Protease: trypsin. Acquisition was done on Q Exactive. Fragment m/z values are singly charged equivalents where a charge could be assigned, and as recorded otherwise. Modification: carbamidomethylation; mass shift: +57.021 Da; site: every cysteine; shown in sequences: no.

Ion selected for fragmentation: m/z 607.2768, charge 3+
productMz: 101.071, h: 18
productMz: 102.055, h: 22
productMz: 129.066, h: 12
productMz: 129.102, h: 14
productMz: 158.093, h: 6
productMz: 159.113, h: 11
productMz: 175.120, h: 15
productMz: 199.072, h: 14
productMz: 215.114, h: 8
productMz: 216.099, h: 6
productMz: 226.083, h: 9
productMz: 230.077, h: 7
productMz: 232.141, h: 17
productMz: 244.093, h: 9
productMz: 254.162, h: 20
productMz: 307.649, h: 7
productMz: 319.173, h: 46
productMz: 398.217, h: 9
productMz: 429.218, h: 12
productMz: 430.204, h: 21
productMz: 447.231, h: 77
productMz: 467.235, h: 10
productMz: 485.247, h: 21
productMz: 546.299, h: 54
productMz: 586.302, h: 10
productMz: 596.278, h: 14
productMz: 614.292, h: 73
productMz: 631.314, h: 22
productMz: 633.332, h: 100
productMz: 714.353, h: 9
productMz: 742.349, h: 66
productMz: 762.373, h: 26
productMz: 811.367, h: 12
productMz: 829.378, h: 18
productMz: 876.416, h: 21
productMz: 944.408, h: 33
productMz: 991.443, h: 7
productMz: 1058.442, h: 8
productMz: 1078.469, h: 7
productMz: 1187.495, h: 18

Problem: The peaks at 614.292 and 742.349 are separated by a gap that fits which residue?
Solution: The gap is 128.057, which matches glutamine (Q), residue mass 128.059.

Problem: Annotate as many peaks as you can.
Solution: 175.120 = y1 +R, 232.141 = y2 +G, 319.173 = y3 +S, 447.231 = y4 +Q, 546.299 = y5 +V, 633.332 = y6 +S, 762.373 = y7 +E, 876.416 = y8 +N, 991.443 = y9 +D, 1078.469 = y10 +S, 254.162 = b2 +RP, 398.217 = b4 +SG, 485.247 = b5 +S, 614.292 = b6 +E, 307.649 = b6^2, 742.349 = b7 +Q, 829.378 = b8 +S, 944.408 = b9 +D, 1058.442 = b10 +N, 1187.495 = b11 +E, 158.093 = y1-17, 215.114 = y2-17, 429.218 = y4-18, 430.204 = y4-17, 467.235 = b5-18, 596.278 = b6-18, 811.367 = b8-18, 714.353 = a7, 216.099 = int(QS), 226.083 = int(NE-18), 230.077 = int(DN), 244.093 = int(NE), 101.071 = imm(Q), 102.055 = imm(E)

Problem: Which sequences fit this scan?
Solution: RPSGSEQSDNESVQSGR (prob. 0.99)